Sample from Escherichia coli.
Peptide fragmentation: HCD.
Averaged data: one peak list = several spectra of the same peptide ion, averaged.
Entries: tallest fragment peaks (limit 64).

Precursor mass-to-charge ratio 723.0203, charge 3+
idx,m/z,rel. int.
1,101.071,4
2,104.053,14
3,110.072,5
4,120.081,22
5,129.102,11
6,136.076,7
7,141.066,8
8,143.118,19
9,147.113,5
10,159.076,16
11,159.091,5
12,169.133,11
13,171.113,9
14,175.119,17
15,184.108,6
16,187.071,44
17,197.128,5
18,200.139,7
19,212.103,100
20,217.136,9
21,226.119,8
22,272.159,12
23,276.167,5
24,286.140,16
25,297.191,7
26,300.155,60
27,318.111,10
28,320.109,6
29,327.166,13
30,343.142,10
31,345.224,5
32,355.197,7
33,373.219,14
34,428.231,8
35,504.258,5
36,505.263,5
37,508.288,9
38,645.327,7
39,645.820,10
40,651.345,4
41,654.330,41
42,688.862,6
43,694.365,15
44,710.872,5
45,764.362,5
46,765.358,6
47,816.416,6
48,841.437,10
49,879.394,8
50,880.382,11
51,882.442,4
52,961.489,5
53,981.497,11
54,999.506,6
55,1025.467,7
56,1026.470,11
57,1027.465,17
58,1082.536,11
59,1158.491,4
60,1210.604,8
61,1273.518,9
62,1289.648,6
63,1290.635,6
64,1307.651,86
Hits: {"GEIMPNIPQM(+57.02)SAFWYAVR": "75%", "GEIM(+57.02)PNIPQMSAFWYAVR": "15%"}
Too few site-determining ions to place the modification firmly.
Protein match: Maltose/maltodextrin-binding periplasmic protein (malE, P0AEX9)
Marked peaks (first sequence): y(1) = 175.119, y(3) = 345.224, y(4) = 508.288, y(5) = 694.365, y(6) = 841.437, y(8) = 999.506, b(2) = 187.071, b(3) = 300.155, y(8)-H2O = 981.497, a(2) = 159.076, a(3) = 272.159, internal MPN = 343.142, Imm-Q = 101.071, Imm-M = 104.053, Imm-F = 120.081, Imm-Y = 136.076, Imm-W = 159.091